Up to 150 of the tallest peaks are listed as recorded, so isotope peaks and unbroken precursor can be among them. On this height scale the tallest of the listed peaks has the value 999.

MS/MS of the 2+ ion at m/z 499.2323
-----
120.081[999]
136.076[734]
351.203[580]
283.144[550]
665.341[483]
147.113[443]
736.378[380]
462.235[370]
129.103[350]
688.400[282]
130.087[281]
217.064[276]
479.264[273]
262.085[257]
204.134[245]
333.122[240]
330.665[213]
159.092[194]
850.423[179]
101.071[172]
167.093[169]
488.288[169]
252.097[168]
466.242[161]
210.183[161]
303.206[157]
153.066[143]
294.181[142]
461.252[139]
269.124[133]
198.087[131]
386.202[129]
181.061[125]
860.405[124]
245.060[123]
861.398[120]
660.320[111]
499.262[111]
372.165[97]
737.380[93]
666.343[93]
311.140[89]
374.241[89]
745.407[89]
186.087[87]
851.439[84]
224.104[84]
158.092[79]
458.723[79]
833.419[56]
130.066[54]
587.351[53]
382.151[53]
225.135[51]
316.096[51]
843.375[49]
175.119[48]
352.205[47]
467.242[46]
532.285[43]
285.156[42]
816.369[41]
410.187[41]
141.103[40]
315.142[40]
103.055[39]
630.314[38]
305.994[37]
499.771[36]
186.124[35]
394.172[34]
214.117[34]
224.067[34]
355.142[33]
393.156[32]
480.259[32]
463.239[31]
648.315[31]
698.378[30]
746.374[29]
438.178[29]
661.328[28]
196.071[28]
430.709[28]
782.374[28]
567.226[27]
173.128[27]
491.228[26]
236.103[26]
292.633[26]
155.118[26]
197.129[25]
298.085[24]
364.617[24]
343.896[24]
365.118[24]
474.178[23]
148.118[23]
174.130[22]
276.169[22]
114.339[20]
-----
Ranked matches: {"M(+15.99)NAWQGFK": 0.99}
Theoretical neutral mass: 996.4487 Da; Intensity explained: 51%; Bond coverage: 7 of 7; Protein: Formate acetyltransferase (plfB, Q189V5); Protein positions: 1-8; Species: Clostridioides difficile; Order not fixed by the main ion series: none
Assignments: 120.08 [imm(F)], 351.20 [y3], 665.34 [y5], 147.11 [y1], 736.38 [y6], 462.24 [y4-NH3], 129.10 [y1-H2O], 130.09 [y1-NH3], 479.26 [y4], 262.09 [b2], 333.12 [b3], 159.09 [imm(W)], 850.42 [y7], 101.07 [imm(Q)], 294.18 [y2], 461.25 [y4-H2O], 269.12 [b3-CH4SO], 198.09 [b2-CH4SO], 245.06 [b2-NH3], 372.17 [internal-NAW], 737.38 [y6+i], 666.34 [y5+i], 186.09 [internal-NA], 158.09 [internal-NA-CO], 316.10 [b3-NH3], 352.21 [y3+i], 463.24 [y4-NH3+i], 648.32 [y5-NH3], 148.12 [y1+i], 276.17 [y2-H2O]

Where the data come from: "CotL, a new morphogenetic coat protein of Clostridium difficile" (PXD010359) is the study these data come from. Organism: Clostridioides difficile 630. Protease: trypsin. Acquisition: HCD on Q Exactive HF.